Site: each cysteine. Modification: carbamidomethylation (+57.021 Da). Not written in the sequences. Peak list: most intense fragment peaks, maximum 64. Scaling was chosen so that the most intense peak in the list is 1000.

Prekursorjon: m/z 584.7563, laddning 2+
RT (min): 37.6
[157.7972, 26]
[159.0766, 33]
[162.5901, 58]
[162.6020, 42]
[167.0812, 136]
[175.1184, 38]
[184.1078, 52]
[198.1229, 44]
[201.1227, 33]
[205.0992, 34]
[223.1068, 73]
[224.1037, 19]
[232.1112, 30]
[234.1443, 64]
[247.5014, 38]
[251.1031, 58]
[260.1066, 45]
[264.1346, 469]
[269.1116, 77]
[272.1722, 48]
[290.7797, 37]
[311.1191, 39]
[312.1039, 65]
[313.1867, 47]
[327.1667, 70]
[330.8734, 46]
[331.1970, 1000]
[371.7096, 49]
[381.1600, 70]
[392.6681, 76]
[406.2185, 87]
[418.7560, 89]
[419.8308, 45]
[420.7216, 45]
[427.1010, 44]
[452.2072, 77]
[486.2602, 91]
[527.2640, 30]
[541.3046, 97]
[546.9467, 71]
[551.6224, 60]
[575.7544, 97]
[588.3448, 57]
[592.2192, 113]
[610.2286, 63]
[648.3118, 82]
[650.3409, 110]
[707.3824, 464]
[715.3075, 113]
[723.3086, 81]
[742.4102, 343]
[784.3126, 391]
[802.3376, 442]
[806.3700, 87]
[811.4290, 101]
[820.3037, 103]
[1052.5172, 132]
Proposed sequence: QMS(ph)PGSGIPSK [fairly high]
PTMs: phosphorylation on S3; Molecular formula: C45H78N13O19PS; Theoretical neutral mass: 1167.4995 Da; Precursor error: -1.3 ppm; Matched intensity: 32%; Precursor neutral mass: 1167.498 Da; Residues the ladder does not order: Q1-M2, P4-G5, S6-I8, S10-K11
Peak labels: a2 at 232.1112 | y2 at 234.1443 | b2 at 260.1066 | y3-H2O at 313.1867 | y3 at 331.1970 | y8^2+ at 371.7096 | y9-H3PO4^2+ at 406.2185 | b3 at 427.1010 | precursor-H2O^2+ at 575.7544 | y6 at 588.3448 | y8 at 742.4102 | y9-H3PO4 at 811.4290 | b8-H2O at 820.3037

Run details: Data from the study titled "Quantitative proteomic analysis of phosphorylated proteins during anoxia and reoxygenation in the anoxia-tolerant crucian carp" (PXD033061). Source organism: Carassius carassius. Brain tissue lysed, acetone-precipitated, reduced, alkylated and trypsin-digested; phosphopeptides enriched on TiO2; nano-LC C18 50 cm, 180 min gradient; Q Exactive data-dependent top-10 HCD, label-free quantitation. The enzyme used for digestion was trypsin. MS used: Q Exactive.